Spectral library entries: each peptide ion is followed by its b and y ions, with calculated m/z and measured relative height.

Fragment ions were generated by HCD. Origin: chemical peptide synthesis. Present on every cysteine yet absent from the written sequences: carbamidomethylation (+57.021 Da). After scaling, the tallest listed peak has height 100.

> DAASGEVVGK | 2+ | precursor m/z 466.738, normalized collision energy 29
147.113 4.00 "y1+"
187.071 100.00 "b2+"
204.134 24.00 "y2+"
258.108 20.00 "b3+"
303.203 25.00 "y3+"
338.187 3.00 "y7++"
345.140 7.00 "b4+"
402.271 10.00 "y4+"
531.205 2.00 "b6+"
531.314 5.00 "y5+"
588.335 35.01 "y6+"
675.367 75.00 "y7+"
746.404 66.02 "y8+"

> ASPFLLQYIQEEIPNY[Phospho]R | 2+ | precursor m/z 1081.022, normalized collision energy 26
175.119 2.00 "y1+"
403.198 3.00 "b4+"
516.282 14.00 "b5+"
629.244 100.00 "y4+"
629.366 15.00 "b6+"
742.328 15.00 "y5+"
757.424 9.00 "b7+"
871.371 3.00 "y6+"
920.488 17.00 "b8+"
953.461 2.00 "y14++"
1000.414 13.00 "y7+"
1001.987 22.00 "y15++"
1033.572 15.00 "b9+"
1128.472 4.00 "y8+"
1161.630 3.00 "b10+"
1241.556 18.99 "y9+"
1290.673 4.00 "b11+"
1404.620 18.01 "y10+"
1419.715 10.00 "b12+"
1532.800 10.00 "b13+"
1645.762 8.00 "y12+"

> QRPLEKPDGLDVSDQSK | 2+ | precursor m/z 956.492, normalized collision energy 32
147.113 3.00 "y1+"
234.145 7.00 "y2+"
285.167 13.00 "b2+"
362.203 10.00 "y3+"
477.230 6.00 "y4+"
495.304 2.00 "b4+"
564.262 14.00 "y5+"
624.346 7.00 "b5+"
625.330 4.00 "b11++"
663.331 14.00 "y6+"
674.865 3.00 "b12++"
752.441 12.00 "b6+"
775.894 7.00 "b14++"
778.358 4.00 "y7+"
839.923 4.00 "b15++"
883.439 3.00 "b16++"
892.463 4.00 "y16++"
948.463 100.00 "y9+"
964.521 14.00 "b8+"
1134.627 2.00 "b10+"
1160.543 11.00 "y11+"
1249.654 13.00 "b11+"
1288.638 5.00 "y12+"
1348.722 2.00 "b12+"
1550.781 7.00 "b14+"
1627.817 5.00 "y15+"

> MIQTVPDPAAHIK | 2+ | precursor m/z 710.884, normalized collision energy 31
147.113 2.00 "y1+"
245.132 11.00 "b2+"
260.197 2.00 "y2+"
373.190 16.00 "b3+"
397.256 13.00 "y3+"
424.735 6.00 "y8++"
468.293 6.00 "y4+"
474.238 14.00 "b4+"
573.307 1.00 "b5+"
636.383 74.02 "y6+"
751.410 3.00 "y7+"
848.462 100.00 "y8+"
947.531 12.00 "y9+"
1048.579 16.00 "y10+"
1176.637 3.00 "y11+"